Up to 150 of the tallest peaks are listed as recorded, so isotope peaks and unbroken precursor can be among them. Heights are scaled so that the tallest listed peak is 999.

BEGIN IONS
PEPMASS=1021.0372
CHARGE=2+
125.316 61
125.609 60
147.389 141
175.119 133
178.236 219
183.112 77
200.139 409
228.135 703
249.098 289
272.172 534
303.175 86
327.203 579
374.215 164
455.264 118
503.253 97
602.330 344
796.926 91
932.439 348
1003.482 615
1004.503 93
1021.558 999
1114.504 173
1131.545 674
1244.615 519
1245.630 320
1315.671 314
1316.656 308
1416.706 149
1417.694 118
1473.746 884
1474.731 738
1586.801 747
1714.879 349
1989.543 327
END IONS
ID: NLVQLGTALQAQSDVEAQR
ID confidence: 99%
Mods: none
Mass error: -0.1 ppm
Backbone bonds with an ion: 15 of 18
Residues whose order the peaks leave open: N1-L2, Q12-D14
Matched peaks:
ion	m/z
y1	175.119
a2	200.139
b2	228.135
y2	303.175
b3	327.203
y3	374.215
b4	455.264
y4	503.253
y5	602.330
y8	932.439
y9	1003.482
y10-NH3	1114.504
y10	1131.545
y11	1244.615
y12	1315.671
y13	1416.706
y14	1473.746
y15	1586.801
y16	1714.879

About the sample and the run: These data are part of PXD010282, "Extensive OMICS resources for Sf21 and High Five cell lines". The study's record names Spodoptera frugiperda and Trichoplusia ni. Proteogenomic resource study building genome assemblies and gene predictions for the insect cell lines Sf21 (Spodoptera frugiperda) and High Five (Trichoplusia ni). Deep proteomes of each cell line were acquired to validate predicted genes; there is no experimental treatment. Experimental condition: strain: High Five; material: cells; extract: tryptic peptides, high pH reversed-phase prefractionated; method: MaxQuant Andromeda peak list, HCD FTMS. Digested with trypsin. Fragment peaks have been charge-reduced to 1+ wherever their charge could be determined.